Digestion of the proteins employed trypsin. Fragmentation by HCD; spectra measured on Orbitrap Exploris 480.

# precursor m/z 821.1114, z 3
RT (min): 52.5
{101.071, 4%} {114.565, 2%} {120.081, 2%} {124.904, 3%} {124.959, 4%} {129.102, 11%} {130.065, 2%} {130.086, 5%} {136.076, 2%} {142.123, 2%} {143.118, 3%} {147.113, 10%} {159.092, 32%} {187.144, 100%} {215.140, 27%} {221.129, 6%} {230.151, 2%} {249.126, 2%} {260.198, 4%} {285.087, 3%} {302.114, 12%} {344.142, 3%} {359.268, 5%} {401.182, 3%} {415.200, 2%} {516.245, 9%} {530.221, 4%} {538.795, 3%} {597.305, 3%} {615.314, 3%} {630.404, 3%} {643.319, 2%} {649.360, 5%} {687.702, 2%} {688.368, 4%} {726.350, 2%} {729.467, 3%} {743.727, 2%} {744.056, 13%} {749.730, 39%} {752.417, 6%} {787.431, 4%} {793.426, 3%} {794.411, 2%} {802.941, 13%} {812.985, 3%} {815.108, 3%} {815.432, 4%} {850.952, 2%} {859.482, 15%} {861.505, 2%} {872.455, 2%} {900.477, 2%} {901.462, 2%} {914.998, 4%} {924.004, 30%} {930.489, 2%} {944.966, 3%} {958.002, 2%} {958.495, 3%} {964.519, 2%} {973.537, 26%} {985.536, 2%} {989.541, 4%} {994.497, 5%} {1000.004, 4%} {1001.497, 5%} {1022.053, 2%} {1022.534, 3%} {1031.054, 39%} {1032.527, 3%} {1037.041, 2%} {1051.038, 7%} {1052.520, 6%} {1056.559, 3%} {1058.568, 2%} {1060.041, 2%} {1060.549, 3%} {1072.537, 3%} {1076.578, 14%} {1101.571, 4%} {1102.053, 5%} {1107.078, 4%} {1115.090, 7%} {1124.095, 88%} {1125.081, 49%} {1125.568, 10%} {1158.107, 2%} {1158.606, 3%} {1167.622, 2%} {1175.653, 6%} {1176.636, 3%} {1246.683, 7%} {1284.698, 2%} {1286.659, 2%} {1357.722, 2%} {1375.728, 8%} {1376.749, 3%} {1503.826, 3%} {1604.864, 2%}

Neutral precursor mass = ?
Neutral mass: 2460.312 Da; formula: (m/z − 1.00728) × 3.

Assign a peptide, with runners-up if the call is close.
* TIWDVELTKEAVSEMVRDVLK | confident

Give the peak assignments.
  147.113 y(1)+
  260.198 y(2)+
  359.268 y(3)+
  630.404 y(5)+
  729.467 y(6)+
  989.541 y(8)+
  1076.578 y(9)+
  538.795 y(9)++
  1175.653 y(10)+
  1246.683 y(11)+
  1375.728 y(12)+
  688.368 y(12)++
  1503.826 y(13)+
  752.417 y(13)++
  1604.864 y(14)+
  802.941 y(14)++
  859.482 y(15)++
  924.004 y(16)++
  973.537 y(17)++
  1031.054 y(18)++
  687.702 y(18)+++
  1124.095 y(19)++
  749.730 y(19)+++
  215.140 b(2)+
  516.245 b(4)+
  615.314 b(5)+
  958.495 b(8)+
  1286.659 b(11)+
  1101.571 b(19)++
  1158.107 b(20)++
  129.102 y(1)-H2O+
  130.086 y(1)-NH3+
  1058.568 y(9)-H2O+
  1158.606 y(10)-NH3+
  1357.722 y(12)-H2O+
  914.998 y(16)-H2O++
  964.519 y(17)-H2O++
  1022.053 y(18)-H2O++
  1022.534 y(18)-NH3++
  1115.090 y(19)-H2O++
  597.305 b(5)-H2O+
  726.350 b(6)-H2O+
  187.144 a(2)+
  815.108 parent-H2O+++
  815.432 parent-NH3+++
  230.151 internal TK
  302.114 internal WD
  401.182 internal WDV
  415.200 internal IWD
  159.092 imm W